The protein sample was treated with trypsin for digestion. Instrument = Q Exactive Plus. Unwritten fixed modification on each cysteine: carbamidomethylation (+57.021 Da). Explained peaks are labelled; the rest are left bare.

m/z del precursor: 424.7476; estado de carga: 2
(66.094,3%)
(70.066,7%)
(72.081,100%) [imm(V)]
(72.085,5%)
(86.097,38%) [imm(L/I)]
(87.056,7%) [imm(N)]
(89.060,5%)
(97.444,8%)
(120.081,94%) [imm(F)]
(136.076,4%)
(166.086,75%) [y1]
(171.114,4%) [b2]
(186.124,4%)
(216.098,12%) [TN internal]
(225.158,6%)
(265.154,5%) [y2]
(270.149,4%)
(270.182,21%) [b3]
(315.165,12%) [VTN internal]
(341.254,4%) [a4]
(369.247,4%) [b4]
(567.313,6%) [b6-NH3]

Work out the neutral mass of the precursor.
A neutral mass of 847.481 Da follows from (m/z − 1.00728) × 2.

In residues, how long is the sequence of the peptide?
A total of 8 residues.

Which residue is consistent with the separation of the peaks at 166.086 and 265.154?
Difference 99.068, in line with valine (V) (residue mass 99.068).

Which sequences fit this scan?
  LGVVTNVF	98%